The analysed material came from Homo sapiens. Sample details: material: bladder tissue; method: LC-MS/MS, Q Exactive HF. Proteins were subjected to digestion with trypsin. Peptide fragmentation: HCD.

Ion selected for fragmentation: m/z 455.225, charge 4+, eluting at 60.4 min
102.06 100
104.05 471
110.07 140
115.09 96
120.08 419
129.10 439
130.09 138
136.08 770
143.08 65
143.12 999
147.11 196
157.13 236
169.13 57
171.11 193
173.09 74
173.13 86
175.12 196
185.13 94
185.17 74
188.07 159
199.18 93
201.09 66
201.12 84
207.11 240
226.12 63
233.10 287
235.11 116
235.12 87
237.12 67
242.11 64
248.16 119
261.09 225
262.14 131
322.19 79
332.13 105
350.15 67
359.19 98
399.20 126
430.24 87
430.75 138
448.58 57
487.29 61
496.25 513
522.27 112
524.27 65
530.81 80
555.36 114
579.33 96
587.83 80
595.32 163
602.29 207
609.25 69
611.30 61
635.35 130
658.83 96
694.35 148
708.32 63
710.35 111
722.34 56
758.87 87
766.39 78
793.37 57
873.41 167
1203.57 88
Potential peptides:
  GLMEAISDKYDVPHDK (0.99)
Modifications: none | Matched intensity: 66% | Protein: Grainyhead-like protein 1 homolog (GRHL1, Q9NZI5) | Species: Homo sapiens | Precursor neutral mass: 1816.871 Da | Residues the ladder does not order: G1-L2, S7-K9
Peak assignments: 102.06 (immonium E); 104.05 (immonium M); 110.07 (immonium H); 129.10 (y(1)-H2O); 130.09 (y(1)-NH3); 136.08 (immonium Y); 143.12 (a(2)); 147.11 (y(1)); 157.13 (AI-CO internal); 171.11 (b(2)); 173.09 (EA-CO internal); 173.13 (IS-CO internal); 185.13 (AI internal); 201.09 (EA internal); 201.12 (IS internal); 233.10 (ME-CO internal); 235.12 (PH internal); 261.09 (ME internal); 262.14 (y(2)); 332.13 (MEA internal); 350.15 (PHD internal); 399.20 (y(3)); 496.25 (y(4)); 595.32 (y(5)); 602.29 (y(10)^2); 658.83 (y(11)^2); 694.35 (y(12)^2); 710.35 (y(6)); 758.87 (y(13)^2); 873.41 (y(7)); 1203.57 (y(10))